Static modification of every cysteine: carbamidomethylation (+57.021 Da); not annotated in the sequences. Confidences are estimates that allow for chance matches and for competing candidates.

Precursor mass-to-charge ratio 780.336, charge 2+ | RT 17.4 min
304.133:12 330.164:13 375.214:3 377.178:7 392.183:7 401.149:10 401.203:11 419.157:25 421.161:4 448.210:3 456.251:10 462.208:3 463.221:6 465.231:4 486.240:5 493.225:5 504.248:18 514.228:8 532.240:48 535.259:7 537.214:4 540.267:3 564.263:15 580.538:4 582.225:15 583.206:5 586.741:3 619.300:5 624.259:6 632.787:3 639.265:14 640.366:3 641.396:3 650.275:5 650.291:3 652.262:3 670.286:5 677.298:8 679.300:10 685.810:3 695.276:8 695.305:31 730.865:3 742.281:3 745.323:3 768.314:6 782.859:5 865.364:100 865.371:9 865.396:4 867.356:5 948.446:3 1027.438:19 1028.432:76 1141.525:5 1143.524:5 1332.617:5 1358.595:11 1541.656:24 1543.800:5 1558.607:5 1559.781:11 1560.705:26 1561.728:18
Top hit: AMTDIYPEFDSDR (confident, 99%)
Mods: none | Formula: C67H98N16O25S | Share of listed intensity explained: 43% | Bond coverage: 8 of 12 | Protein's organism: Akkermansia muciniphila | Measured neutral mass: 1558.657 Da | Cleavage: one end was not made by the enzyme
Identified fragments:
- 377.178: y3
- 639.265: y5
- 768.314: y6
- 865.371: y7
- 1028.432: y8
- 1141.525: y9
- 679.300: y11²⁺
- 304.133: b3
- 419.157: b4
- 532.240: b5
- 695.305: b6
- 670.286: y11-H2O²⁺
- 401.149: b4-H2O
- 514.228: b5-H2O
- 677.298: b6-H2O
- 504.248: a5
- 330.164: internal-TDI
- 392.183: internal-DIY

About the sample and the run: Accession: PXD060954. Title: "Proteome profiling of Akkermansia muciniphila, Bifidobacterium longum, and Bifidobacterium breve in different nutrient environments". Sample organism: Akkermansia muciniphila ATCC BAA-835. Digestion enzyme: trypsin. Data were collected on timsTOF Pro.